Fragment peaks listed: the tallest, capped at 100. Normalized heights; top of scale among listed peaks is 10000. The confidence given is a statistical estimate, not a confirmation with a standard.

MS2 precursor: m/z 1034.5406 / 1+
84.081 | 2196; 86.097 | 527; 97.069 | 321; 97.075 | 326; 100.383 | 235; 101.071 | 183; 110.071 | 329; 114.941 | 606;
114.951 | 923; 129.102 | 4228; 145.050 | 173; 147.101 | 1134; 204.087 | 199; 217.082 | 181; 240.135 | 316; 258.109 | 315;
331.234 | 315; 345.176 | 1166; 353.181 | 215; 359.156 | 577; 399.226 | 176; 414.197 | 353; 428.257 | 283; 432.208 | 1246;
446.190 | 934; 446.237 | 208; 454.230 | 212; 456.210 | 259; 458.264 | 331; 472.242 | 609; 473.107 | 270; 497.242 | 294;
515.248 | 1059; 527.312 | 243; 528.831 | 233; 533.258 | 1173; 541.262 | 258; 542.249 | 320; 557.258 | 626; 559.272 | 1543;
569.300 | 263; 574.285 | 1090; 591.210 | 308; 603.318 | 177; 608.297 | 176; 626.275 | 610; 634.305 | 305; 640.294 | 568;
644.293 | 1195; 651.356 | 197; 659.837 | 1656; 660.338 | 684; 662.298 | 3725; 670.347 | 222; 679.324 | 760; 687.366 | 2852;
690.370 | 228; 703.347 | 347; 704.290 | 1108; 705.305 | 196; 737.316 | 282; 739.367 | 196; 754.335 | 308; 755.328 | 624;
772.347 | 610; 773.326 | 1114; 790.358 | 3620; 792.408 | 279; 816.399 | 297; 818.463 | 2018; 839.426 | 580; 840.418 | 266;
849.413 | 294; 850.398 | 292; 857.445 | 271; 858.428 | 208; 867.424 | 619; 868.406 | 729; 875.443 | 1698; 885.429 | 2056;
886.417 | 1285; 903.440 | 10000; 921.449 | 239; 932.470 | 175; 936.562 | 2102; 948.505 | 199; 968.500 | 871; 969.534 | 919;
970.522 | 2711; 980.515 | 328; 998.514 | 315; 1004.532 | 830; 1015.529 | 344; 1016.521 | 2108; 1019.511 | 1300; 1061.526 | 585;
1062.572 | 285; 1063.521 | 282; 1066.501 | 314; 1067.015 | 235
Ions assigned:
84.081,imm(K-NH3)
86.097,imm(L/I)
101.071,imm(Q)
217.082,b2
258.109,internal EQ
345.176,b3
359.156,internal TEQ
414.197,b4-H2O
432.208,b4
446.190,internal STEQ
472.242,internal TEQI
515.248,b5-H2O
533.258,b5
634.305,a6
644.293,b6-H2O
662.298,b6
690.370,y6
772.347,b7-H2O
773.326,b7-NH3
790.358,b7
818.463,y7
875.443,a8
885.429,b8-H2O
886.417,b8-NH3
903.440,b8
1016.521,precursor-H2O
Sequences that fit:
* SEKSTEQIL, secure, 99%
Formula: C43H75N11O18 | Monoisotopic mass: 1033.5292 Da | Mass error: +4.0 ppm | Matched intensity: 48% | Backbone bonds with an ion: 7 of 8 | Measured neutral mass: 1033.533 Da

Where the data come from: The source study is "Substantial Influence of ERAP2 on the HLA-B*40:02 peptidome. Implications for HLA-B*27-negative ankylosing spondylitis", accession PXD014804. The sample was taken from Homo sapiens. Sample conditions: strain: HMy2.C1R transfected with HLA-B*40:02; material: B lymphoblastoid cells; extract: HLA class I-bound peptides (W6/32 immunoaffinity, acid elution). Enzyme: none (no digestion step). Fragment spectra were generated by HCD and measured on Q Exactive.